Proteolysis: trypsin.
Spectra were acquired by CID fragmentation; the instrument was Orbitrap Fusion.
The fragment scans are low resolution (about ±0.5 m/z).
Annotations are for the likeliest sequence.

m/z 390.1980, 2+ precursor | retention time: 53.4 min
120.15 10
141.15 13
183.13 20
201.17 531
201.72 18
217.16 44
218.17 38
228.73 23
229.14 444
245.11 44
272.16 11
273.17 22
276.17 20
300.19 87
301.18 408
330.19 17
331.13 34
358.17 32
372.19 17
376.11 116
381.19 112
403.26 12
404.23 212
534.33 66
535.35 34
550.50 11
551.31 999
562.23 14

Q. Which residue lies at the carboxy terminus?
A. Residue: lysine (K).

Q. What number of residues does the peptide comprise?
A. 7 residues long.

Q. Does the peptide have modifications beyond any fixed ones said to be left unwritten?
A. Negative.

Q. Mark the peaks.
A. y2+ (218.17); y4+ (404.23); y5+ (551.31); y5++ (276.17); b2+ (229.14); b3+ (376.11); b5+ (562.23); b3-H2O+ (358.17); a2+ (201.17); prec-H2O++ (381.19)

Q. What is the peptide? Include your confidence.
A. DLFGEAK
Estimated probability: 95%

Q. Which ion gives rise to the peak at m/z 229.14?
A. Assignment for m/z 229.14: b2+, i.e. the first 2 residues (DL), charge 1+.

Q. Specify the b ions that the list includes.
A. b2, b3 and b5.

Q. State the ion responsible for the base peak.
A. Identity of m/z 551.31: y5+ - the last 5 residues (FGEAK), charge 1+.